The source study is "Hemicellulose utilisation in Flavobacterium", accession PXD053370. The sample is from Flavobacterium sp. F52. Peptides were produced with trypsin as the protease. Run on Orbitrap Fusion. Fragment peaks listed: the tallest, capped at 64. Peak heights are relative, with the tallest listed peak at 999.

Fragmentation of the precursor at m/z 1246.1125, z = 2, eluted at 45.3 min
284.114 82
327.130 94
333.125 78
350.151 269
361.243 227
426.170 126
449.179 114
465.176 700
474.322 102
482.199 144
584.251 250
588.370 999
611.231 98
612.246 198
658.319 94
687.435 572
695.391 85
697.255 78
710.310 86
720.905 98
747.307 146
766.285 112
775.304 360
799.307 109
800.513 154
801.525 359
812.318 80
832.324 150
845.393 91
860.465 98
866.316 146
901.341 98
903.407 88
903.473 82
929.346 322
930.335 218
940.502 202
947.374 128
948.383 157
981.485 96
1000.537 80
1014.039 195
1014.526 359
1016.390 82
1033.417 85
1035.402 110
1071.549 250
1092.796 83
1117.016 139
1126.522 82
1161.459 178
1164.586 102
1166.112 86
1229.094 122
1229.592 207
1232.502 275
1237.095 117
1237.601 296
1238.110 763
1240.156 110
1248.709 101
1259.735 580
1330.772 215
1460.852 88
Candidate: YWDFYGNSQAPTNFLVNLTLK, 99%
Modifications: none; Chemical formula: C118H167N27O33; Mass error: -4.6 ppm; Backbone bonds with an ion: 14 of 20; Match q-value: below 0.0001; Order not fixed by the main ion series: N7-S8, P11-F14, T19-K21
Peak annotations: 350.151 b2 | 361.243 y3 | 449.179 WDF internal | 465.176 b3 | 474.322 y4 | 584.251 a4 | 588.370 y5 | 612.246 b4 | 687.435 y6 | 720.905 y13-H2O 2+ | 775.304 b5 | 800.513 y7 | 832.324 b6 | 929.346 b7-NH3 | 940.502 y17 2+ | 1014.039 y18 2+ | 1016.390 b8-NH3 | 1033.417 b8 | 1071.549 y19 2+ | 1161.459 b9 | 1164.586 y20 2+ | 1232.502 b10 | 1237.095 precursor-H2O 2+ | 1237.601 precursor-NH3 2+ | 1238.110 precursor-NH3 2+ 13C | 1259.735 y11 | 1330.772 y12